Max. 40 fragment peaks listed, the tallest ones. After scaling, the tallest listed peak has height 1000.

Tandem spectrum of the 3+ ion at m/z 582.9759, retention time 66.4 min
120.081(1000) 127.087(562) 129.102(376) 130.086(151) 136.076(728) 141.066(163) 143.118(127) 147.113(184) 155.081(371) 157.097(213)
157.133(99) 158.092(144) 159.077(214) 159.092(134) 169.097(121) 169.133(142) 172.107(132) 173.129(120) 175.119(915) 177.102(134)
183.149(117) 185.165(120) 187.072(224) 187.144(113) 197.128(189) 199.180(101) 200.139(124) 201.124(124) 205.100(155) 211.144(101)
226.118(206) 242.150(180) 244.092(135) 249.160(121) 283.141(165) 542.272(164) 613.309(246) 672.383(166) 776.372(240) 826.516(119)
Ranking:
- GPQATMYAVRPWTIR - fairly high
Modified residues: none; Formula: C79H123N23O20S; Calculated mass: 1745.9035 Da; Error: +1.3 ppm; Source protein: Methylmalonyl-CoA mutase (ACCUM_4111, A0A5S4EMK9); Residues the ladder does not order: G1-P2, A4-R10, P11-I14
Fragment ions: 127.087 -> a2; 136.076 -> immonium Y; 155.081 -> b2; 158.092 -> y1-NH3; 159.092 -> immonium W; 175.119 -> y1; 283.141 -> b3; 672.383 -> y5

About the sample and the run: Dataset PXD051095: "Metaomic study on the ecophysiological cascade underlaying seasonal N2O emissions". Recorded for this sample: organism: wastewater treatment plant microbial community; extract: total protein, tryptic peptides. The proteins had been digested by trypsin. Peptides were fragmented with HCD and the spectra were recorded on Q Exactive Plus.